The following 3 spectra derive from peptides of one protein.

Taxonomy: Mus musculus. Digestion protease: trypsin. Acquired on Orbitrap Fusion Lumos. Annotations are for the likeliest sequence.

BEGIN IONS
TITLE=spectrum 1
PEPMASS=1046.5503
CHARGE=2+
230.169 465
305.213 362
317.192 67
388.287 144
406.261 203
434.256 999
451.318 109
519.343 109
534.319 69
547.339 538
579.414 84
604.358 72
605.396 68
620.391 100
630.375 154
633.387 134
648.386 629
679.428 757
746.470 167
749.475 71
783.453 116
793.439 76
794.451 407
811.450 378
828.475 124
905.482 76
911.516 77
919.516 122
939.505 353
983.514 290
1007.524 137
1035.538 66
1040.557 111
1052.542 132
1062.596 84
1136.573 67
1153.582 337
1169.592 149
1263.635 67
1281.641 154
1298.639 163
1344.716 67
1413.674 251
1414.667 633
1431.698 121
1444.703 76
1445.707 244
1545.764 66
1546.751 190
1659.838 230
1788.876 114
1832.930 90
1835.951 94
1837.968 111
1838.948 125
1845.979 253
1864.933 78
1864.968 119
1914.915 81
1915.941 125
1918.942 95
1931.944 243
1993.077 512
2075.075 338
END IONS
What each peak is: 451.318 [y1 +K[TMTpro]] | 679.428 [y2 +K[Succinyl]] | 794.451 [y3 +D] | 1052.542 [y5 +EE] | 1153.582 [y6 +T] | 1281.641 [y7 +Q] | 1444.703 [y8 +Y] | 1545.764 [y9 +T] | 434.256 [b1 +[TMTpro]-E] | 547.339 [b2 +L] | 648.386 [b3 +T] | 811.450 [b4 +Y] | 939.505 [b5 +Q] | 1040.557 [b6 +T] | 1169.592 [b7 +E] | 1298.639 [b8 +E] | 1413.674 [b9 +D] | 905.482 [y4-H2O] | 1136.573 [y6-NH3] | 1263.635 [y7-H2O] | 630.375 [b3-H2O] | 793.439 [b4-H2O] | 406.261 [a1] | 519.343 [a2] | 620.391 [a3] | 783.453 [a4] | 911.516 [a5] | 305.213 [cleaved tag]
Best hit: [TMTpro]-ELTYQTEEDK[Succinyl]K[TMTpro] (confidence 90%)

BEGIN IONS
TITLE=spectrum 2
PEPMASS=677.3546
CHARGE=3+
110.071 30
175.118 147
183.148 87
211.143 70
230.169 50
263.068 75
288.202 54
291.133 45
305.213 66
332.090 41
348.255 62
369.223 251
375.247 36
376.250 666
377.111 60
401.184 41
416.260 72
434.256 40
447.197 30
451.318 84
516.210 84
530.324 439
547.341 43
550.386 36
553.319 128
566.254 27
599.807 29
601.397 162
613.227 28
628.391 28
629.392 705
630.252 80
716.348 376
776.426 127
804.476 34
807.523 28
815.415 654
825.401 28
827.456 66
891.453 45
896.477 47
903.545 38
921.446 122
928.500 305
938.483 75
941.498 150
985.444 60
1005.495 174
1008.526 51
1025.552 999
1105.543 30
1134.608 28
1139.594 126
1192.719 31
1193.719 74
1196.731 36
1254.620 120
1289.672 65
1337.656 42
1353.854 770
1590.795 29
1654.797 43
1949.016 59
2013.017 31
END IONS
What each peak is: 175.118 [y1 +R] | 288.202 [y2 +L] | 416.260 [y3 +Q] | 553.319 [y4 +H] | 716.348 [y5 +M[Dioxidation]] | 815.415 [y6 +V] | 928.500 [y7 +L] | 1025.552 [y8 +P] | 1139.594 [y9 +N] | 1254.620 [y10 +D] | 1654.797 [y14] | 376.250 [b1 +[TMTpro]-A] | 530.324 [b3 +PG] | 629.392 [b4 +V] | 776.426 [b5 +M[Oxidation]] | 891.453 [b6 +D] | 1005.495 [b7 +N] | 1008.526 [y8-NH3] | 1337.656 [y11-CH4SO] | 1590.795 [y14-CH4SO] | 827.456 [b6-CH4SO] | 941.498 [b7-CH4SO] | 348.255 [a1] | 601.397 [a4] | 183.148 [internal PL-CO] | 211.143 [internal PL] | 263.068 [internal M[Oxidation]D] | 377.111 [internal M[Oxidation]DN] | 401.184 [internal PGVM[Oxidation]] | 516.210 [internal PGVM[Oxidation]D] | 630.252 [internal PGVM[Oxidation]DN] | 110.071 [imm H] | 305.213 [cleaved tag]
Best hit: [TMTpro]-APGVM[Oxidation]DNPLVM[Dioxidation]HQLR (confidence 90%)

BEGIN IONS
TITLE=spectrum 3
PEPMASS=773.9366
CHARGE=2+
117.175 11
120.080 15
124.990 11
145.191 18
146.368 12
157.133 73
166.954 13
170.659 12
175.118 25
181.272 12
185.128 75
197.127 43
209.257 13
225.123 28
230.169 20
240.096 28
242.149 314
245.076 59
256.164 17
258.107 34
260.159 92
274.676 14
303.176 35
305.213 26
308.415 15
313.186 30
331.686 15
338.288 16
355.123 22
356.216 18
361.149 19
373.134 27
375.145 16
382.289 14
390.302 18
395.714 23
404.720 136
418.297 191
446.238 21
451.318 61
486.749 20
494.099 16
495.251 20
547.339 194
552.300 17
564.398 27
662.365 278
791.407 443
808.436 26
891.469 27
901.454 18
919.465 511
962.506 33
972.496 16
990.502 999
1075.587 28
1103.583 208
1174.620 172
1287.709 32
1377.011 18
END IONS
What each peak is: 260.159 [y2 +QL] | 418.297 [b1 +[TMTpro]-I] | 547.339 [b2 +E] | 662.365 [b3 +D] | 791.407 [b4 +E] | 919.465 [b5 +Q] | 990.502 [b6 +A] | 1103.583 [b7 +L] | 1174.620 [b8 +A] | 1287.709 [b9 +L] | 242.149 [y2-H2O] | 356.216 [y3-NH3] | 901.454 [b5-H2O] | 972.496 [b6-H2O] | 390.302 [a1] | 891.469 [a5] | 962.506 [a6] | 1075.587 [a7] | 157.133 [internal AL-CO] | 185.128 [internal AL] | 240.096 [internal EQ-H2O] | 245.076 [internal ED] | 256.164 [internal ALA] | 258.107 [internal EQ] | 313.186 [internal QAL] | 355.123 [internal DEQ-H2O] | 373.134 [internal DEQ] | 305.213 [cleaved tag]
Best hit: [TMTpro]-IEDEQALALQL (confidence 99%)

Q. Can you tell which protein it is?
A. Myosin-6 (Myh6, Q02566).